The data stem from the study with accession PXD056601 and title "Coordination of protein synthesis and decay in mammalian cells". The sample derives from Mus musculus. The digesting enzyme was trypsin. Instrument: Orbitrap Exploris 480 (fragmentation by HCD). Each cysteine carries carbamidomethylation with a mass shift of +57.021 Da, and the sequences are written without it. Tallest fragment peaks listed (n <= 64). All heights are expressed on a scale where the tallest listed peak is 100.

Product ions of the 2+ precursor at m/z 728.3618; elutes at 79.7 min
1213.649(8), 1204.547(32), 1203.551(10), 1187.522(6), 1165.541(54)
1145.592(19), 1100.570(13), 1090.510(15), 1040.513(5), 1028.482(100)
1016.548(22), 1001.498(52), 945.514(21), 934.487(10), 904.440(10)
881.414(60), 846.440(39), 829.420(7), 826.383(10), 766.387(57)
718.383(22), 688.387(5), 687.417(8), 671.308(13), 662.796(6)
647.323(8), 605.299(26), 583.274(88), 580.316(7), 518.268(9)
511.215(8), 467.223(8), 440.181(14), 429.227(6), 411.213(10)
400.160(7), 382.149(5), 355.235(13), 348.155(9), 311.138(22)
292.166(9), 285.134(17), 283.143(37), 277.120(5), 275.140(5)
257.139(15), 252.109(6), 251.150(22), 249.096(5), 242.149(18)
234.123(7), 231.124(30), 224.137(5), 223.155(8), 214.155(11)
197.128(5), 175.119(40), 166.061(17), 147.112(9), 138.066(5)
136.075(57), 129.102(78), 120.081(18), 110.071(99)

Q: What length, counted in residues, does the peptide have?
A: Residues: 12.

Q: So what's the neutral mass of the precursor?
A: With 1.00728 as the proton mass, (m/z − 1.00728) × 2 = 1454.709 Da.

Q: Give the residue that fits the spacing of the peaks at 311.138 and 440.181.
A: The separation is 129.043, consistent with glutamate (E) at residue mass 129.043.

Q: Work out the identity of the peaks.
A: {"136.075": "immonium Y", "175.119": "y1", "846.440": "y7", "283.143": "a2", "605.299": "y5", "718.383": "y6", "311.138": "b2", "1016.548": "y9", "945.514": "y8", "1145.592": "y10", "120.081": "immonium F", "440.181": "b3", "518.268": "y4", "348.155": "int FEA", "511.215": "b4", "829.420": "y7-NH3"}

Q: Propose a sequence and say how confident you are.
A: YFEAVQLSSQQR (prob. 99%)
Looks chimeric with: YKHFDWLYER (2+), giving b2 292.166, y3 467.223, y5 766.387, y6 881.414, y7 1028.482, y8 1165.541